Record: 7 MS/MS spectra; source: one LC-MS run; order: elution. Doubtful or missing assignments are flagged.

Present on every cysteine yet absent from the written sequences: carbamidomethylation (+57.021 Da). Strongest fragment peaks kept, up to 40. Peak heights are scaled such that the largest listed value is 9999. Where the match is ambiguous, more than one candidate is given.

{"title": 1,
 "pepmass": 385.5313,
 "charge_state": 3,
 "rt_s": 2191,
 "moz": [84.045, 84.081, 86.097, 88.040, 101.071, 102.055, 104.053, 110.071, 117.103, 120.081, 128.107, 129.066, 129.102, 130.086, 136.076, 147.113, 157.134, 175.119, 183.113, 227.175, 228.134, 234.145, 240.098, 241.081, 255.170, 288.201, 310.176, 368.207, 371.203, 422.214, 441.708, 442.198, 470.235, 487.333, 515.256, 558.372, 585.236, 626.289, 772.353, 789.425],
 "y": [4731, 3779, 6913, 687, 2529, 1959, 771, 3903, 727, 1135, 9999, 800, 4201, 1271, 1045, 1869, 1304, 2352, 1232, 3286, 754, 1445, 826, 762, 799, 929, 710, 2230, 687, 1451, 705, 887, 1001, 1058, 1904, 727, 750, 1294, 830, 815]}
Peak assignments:
mz,ion
147.113,y1 +K
234.145,y2 +S
371.203,y3 +H
515.256,y5 +GS
772.353,y7 +EQ
255.170,b2 +(ac)-LV
129.102,y1-H2O
130.086,y1-NH3
626.289,y6-NH3
441.708,y8-H2O 2+
442.198,y8-NH3 2+
128.107,a1
227.175,a2
228.134,int. VQ
84.045,Imm-E-H2O
84.081,Imm-K-NH3
86.097,Imm-L/I
101.071,Imm-Q
102.055,Imm-E
110.071,Imm-H
Ranking:
- (ac)-LVQEQGSHSK	good, 85%
- something else	speculative, 15%
Modified residues: acetylation on the N-terminus
Cleavages seen: 6 of 9
Source protein: Myosin-10 (Myh10, Q61879)
Residues whose order the peaks leave open: L1-V2, E4-Q5, G6-S7

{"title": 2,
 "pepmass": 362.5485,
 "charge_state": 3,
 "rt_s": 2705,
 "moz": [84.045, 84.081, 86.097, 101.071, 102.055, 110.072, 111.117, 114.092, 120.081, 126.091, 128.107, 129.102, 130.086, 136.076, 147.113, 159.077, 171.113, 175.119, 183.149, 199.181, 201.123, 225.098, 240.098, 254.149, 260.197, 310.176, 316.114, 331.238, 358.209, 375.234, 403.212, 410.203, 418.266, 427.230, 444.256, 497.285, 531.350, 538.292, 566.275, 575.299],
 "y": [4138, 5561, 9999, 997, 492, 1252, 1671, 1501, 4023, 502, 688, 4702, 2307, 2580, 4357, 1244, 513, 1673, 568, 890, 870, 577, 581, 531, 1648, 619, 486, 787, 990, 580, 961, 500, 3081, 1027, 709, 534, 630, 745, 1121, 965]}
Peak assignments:
mz,ion
147.113,y1 +K
260.197,y2 +L
418.266,y4 +SA
531.350,y5 +L
171.113,b1 +(ac)-K
427.230,b3 +QQ
129.102,y1-H2O
130.086,y1-NH3
201.123,y4-NH3 2+
410.203,b3-NH3
84.045,Imm-Q-NH3
84.081,Imm-K-NH3
86.097,Imm-L/I
101.071,Imm-Q
Ranking:
- (ac)-KQQQLSALK	good, 90%
Modified residues: acetylation on the N-terminus
Cleavages seen: 6 of 8
Source protein: Myosin-10 (Myh10, Q61879)
Residues whose order the peaks leave open: S6-A7

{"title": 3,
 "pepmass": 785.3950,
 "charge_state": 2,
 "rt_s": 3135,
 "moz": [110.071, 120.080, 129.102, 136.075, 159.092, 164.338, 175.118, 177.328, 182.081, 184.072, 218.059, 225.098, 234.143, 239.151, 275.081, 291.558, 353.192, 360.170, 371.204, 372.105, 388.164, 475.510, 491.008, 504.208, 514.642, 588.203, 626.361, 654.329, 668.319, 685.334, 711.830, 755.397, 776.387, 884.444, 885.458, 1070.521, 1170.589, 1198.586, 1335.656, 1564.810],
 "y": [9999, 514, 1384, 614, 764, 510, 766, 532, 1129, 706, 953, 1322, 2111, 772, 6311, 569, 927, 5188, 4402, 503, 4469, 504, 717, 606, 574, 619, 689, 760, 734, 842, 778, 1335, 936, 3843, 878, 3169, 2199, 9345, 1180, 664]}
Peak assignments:
mz,ion
234.143,y2 +SK
371.204,y3 +H
685.334,y5 +WQ
626.361,b5
755.397,b6 +E
884.444,b7 +E
1070.521,b8 +W
1198.586,b9 +Q
1335.656,b10 +H
668.319,b10 2+
711.830,b11 2+ +S
129.102,y1-H2O
353.192,y3-H2O
239.151,b2-NH3
1170.589,a9
776.387,parent-NH3 2+
225.098,int. HS
110.071,Imm-H
159.092,Imm-W
Ranking:
- VREQLEEWQHSK selected as M+1	firm, 99%
Modified residues: none
Cleavages seen: 7 of 11
Residues whose order the peaks leave open: V1-L5

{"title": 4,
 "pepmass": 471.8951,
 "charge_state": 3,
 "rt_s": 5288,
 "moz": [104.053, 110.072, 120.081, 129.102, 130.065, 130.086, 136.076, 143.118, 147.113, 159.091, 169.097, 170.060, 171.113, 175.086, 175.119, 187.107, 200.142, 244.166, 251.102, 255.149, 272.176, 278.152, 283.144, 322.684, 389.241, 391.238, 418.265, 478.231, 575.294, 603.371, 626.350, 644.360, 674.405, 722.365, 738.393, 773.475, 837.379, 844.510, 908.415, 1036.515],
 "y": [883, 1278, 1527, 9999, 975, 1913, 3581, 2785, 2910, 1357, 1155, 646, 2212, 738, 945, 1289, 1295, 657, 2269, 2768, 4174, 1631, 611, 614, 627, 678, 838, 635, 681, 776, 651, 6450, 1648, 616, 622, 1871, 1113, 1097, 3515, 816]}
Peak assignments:
mz,ion
147.113,y1 +K
278.152,y2 +M
391.238,y3 +L
837.379,y6 +DEW(ox)
908.415,y7 +A
1036.515,y8 +K
129.102,y1-H2O
130.086,y1-NH3
187.107,a2
478.231,int. DYKA
104.053,Imm-M
136.076,Imm-Y
159.091,Imm-W
Ranking:
- VDYKADEW(ox)LMK	fair, 75%
- something else	speculative, 25%

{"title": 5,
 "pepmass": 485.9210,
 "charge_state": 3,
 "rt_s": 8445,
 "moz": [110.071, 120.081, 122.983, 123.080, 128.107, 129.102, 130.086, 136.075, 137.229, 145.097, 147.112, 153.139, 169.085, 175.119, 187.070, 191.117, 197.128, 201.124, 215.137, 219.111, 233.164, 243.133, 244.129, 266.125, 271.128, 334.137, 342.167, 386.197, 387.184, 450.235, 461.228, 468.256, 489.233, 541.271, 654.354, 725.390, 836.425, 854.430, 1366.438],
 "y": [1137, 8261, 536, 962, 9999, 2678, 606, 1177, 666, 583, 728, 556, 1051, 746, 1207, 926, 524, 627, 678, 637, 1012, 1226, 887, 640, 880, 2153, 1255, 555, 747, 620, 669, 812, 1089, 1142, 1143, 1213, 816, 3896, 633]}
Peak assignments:
mz,ion
147.112,y1 +K
541.271,y4 +HQE
654.354,y5 +L
725.390,y6 +A
854.430,y7 +E
271.128,b2 +(ac)-LD
342.167,b3 +A
489.233,b4 +F
129.102,y1-H2O
130.086,y1-NH3
387.184,y3-NH3
836.425,y7-H2O
128.107,a1
243.133,a2
187.070,int. DA
191.117,int. AF-CO
219.111,int. AF
266.125,int. HQ
334.137,int. DAF
110.071,Imm-H
120.081,Imm-F
Ranking:
- (ac)-LDAFIEALHQEK	good, 90%
Modified residues: acetylation on the N-terminus
Cleavages seen: 8 of 11
Residues whose order the peaks leave open: L1-D2, H9-E11

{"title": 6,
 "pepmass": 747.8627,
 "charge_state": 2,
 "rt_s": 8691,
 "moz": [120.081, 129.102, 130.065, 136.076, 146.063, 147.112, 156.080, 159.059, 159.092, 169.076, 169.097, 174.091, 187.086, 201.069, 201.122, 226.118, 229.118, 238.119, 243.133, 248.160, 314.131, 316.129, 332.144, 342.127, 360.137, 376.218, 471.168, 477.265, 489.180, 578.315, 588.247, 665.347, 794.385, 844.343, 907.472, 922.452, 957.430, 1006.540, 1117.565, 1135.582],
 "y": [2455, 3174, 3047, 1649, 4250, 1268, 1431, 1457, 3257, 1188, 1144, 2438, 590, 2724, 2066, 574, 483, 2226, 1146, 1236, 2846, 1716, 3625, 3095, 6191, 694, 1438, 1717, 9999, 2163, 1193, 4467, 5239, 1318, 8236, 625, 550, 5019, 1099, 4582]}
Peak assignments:
mz,ion
147.112,y1 +K
248.160,y2 +T
376.218,y3 +Q
477.265,y4 +T
578.315,y5 +T
665.347,y6 +S
794.385,y7 +E
907.472,y8 +L
1006.540,y9 +V
1135.582,y10 +E
360.137,b2 +(+26)-M(ox)W
489.180,b3 +E
588.247,b4 +V
129.102,y1-H2O
1117.565,y10-H2O
342.127,b2-H2O
471.168,b3-H2O
146.063,a1
332.144,a2
201.122,int. EV-CO
229.118,int. EV
243.133,int. LE
316.129,int. WE
159.092,Imm-W
Ranking:
- (+26)-M(ox)WEVLESTTQTK	speculative, 30%
- (+26)-MW(ox)EVLESTTQTK	speculative, 15%
- something else	tentative, 55%
The peaks do not settle the modification site.

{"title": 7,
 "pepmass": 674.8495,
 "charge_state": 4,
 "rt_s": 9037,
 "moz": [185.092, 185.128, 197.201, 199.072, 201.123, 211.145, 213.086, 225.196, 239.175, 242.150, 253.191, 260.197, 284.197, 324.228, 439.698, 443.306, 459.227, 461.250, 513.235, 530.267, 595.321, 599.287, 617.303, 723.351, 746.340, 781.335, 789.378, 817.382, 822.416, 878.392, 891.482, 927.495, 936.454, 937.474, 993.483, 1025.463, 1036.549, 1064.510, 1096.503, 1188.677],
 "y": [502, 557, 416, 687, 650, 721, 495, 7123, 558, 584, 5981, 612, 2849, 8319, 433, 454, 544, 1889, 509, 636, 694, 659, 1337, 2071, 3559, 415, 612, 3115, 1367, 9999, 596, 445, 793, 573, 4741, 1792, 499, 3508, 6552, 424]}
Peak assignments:
mz,ion
260.197,y2 +IK
1188.677,y10
891.482,y15 2+
459.227,b4
530.267,b5 +A
617.303,b6 +S
746.340,b7 +E
817.382,b8 +A
513.235,b5-NH3
599.287,b6-H2O
Ranking:
- RSQSASEAPLSQQHTLETLLEEIK selected as M+1	speculative, 35%
- RSQSASEAPLSQQ(deam)HTLETLLEEIK	speculative, 30%
- RSQSASEAPLSQ(deam)QHTLETLLEEIK	speculative, 25%
- something else	speculative, 10%
A deamidated peptide is hard to tell from a heavier isotope of the unmodified one.
Source protein: Isoform D of Coronin-6 (Coro6, Q920M5-4)

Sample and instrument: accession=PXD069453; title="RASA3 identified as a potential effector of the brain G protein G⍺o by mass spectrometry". Organism(s): Mus musculus. Experimental condition: material: whole brain lysate immunoprecipitate; treatment: anti-Gαo IP, GTPγS; dose: 100 µM nucleotide; extract: gel plug in-gel tryptic digest. Digested with trypsin. The mass spectrometer used was Q Exactive Plus, with HCD as the fragmentation method.